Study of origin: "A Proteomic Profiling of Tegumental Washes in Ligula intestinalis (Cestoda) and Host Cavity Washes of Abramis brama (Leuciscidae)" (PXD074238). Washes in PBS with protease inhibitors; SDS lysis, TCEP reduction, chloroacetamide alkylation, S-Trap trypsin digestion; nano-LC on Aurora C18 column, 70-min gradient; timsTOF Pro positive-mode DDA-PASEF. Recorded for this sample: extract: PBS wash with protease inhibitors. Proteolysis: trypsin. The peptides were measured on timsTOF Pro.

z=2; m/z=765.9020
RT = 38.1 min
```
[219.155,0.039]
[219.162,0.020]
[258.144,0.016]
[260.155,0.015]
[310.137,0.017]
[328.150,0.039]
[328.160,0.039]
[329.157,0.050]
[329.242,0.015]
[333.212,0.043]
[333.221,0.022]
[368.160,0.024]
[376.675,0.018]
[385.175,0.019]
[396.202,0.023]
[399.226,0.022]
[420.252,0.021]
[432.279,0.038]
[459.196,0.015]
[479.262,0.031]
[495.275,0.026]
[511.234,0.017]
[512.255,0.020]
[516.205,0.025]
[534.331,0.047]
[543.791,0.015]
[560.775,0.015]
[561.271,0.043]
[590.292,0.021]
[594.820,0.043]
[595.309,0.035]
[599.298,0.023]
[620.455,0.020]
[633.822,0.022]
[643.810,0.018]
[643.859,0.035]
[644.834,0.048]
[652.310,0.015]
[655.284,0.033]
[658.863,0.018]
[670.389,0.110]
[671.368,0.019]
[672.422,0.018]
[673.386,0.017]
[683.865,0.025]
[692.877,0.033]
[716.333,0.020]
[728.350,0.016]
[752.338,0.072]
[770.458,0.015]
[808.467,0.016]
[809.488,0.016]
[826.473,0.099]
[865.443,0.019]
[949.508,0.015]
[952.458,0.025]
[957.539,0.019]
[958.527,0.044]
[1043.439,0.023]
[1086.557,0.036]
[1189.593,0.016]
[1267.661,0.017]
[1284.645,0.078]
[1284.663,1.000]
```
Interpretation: FVPTEMGVHTVSVK 99%
Modifications: none
Calculated monoisotopic mass: 1529.7912 Da
Cleavages seen: 7 of 13
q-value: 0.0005
Observed mass: 1529.789 Da
Residues the ladder does not order: F1-V2, P3-T4, G7-V8, H9-T10, S12-K14
Fragment matches:
310.137: internal PTE-18
328.150: internal PTE
333.212: y3
432.279: y4
479.262: y9^2
543.791: y10^2
633.822: y12-18^2
670.389: y6
683.865: y13-17^2
808.467: y8-18
826.473: y8
1086.557: y10
1284.663: y12